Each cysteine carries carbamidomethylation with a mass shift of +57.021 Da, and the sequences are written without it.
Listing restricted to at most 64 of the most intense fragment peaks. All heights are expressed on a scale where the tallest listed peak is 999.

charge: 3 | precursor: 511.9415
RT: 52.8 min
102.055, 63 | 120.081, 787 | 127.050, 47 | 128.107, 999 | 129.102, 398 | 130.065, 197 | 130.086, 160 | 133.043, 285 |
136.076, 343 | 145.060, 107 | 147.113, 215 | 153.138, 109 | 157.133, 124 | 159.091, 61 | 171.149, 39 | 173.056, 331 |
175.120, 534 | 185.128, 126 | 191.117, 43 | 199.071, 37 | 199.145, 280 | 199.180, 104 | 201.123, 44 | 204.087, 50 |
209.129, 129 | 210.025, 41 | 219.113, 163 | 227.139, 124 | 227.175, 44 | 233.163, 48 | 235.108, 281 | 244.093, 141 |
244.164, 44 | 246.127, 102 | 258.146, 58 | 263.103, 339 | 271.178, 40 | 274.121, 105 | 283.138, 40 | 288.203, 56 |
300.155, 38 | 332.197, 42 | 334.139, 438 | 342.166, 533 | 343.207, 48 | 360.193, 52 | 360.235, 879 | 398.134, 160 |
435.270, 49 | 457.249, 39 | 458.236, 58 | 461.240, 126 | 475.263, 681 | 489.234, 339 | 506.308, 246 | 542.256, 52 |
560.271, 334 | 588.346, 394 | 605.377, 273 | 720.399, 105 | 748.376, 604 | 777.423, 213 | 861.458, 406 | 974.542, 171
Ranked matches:
1) (+42.01)-LADFALLCLDGKR (confidence 0.99)
Modified residues: acetylation on the N-terminus | Monoisotopic mass: 1532.8021 Da | Precursor error: +0.4 ppm | Intensity explained: 75% | From protein: Lactotransferrin (LTF, P02788) | Neutral mass: 1532.803 Da | Order taken from the database: L1-A2, G11-K12
Peak assignments:
120.081 → Imm-F
128.107 → a_1
133.043 → Imm-C(cam)
145.060 → internal-DG-CO
157.133 → internal-AL-CO
173.056 → internal-DG
175.120 → y_1
185.128 → internal-AL
191.117 → internal-FA-CO
199.145 → a_2
199.180 → internal-LL-CO
209.129 → b_2-H2O
219.113 → internal-FA
227.139 → b_2
227.175 → internal-LL
235.108 → internal-DF-CO
246.127 → internal-LC-CO
263.103 → internal-DF
274.121 → internal-LC
332.197 → internal-FAL
334.139 → internal-ADF
342.166 → b_3
343.207 → y_3-NH3
360.235 → y_3
457.249 → y_4-H2O
458.236 → y_4-NH3
461.240 → a_4
475.263 → y_4
489.234 → b_4
542.256 → b_5-H2O
560.271 → b_5
588.346 → y_5
748.376 → y_6
861.458 → y_7
974.542 → y_8

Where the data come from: The sample under study is from Homo sapiens. Proteins were digested with trypsin. Peptide fragmentation: HCD.